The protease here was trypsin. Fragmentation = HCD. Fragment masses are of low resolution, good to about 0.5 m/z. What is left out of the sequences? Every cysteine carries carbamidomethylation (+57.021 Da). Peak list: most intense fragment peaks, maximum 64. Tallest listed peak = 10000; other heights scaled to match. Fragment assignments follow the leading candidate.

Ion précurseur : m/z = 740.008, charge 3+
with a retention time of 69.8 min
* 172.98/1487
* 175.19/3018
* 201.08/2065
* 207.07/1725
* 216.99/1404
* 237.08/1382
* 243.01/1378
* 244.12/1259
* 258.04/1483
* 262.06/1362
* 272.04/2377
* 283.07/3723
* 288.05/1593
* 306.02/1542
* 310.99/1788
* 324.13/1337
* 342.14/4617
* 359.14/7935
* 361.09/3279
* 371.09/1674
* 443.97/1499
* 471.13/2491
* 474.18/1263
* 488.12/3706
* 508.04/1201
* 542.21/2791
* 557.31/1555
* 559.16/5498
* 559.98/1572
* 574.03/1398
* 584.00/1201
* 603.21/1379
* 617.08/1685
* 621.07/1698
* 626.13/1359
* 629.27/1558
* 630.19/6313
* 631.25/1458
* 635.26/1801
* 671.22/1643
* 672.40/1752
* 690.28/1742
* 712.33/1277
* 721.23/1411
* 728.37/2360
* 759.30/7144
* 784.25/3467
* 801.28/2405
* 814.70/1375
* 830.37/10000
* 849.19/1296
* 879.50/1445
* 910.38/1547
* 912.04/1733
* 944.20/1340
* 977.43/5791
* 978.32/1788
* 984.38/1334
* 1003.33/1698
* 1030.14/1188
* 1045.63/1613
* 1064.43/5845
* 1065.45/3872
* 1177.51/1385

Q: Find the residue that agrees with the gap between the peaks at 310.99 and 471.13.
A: The match is cysteine (C) with carbamidomethylation: gap 160.14, residue mass 160.03.

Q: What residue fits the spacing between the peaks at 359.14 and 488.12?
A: The spacing comes out at 128.98. That corresponds to glutamate (E), residue mass 129.04.

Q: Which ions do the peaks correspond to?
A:
y1: 175.19
y2: 262.06
y3: 359.14
y4: 488.12
y5: 559.16
y6: 630.19
y7: 759.30
y8: 830.37
y9: 977.43
y10: 1064.43
y11: 1177.51
b2: 310.99
b3: 471.13
b5: 671.22
b6: 784.25
y3-NH3: 342.14
b12-H2O 2+: 721.23
a2: 283.07
b4 or y5-NH3: 542.21
y5 13C: 559.98
y6 13C: 631.25
y9 13C: 978.32
y10 13C: 1065.45

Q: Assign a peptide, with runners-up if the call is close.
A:
* FYCAELEQLSFAEAAEPSR - very high

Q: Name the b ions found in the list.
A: b2, b3, b5 and b6.

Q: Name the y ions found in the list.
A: y1, y2, y3, y4, y5, y6, y7, y8, y9, y10 and y11.

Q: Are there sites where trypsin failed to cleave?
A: Missed sites: 0.

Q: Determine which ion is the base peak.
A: Peak m/z 830.37 -> y8: the last 8 residues (AEAAEPSR), charge 1+.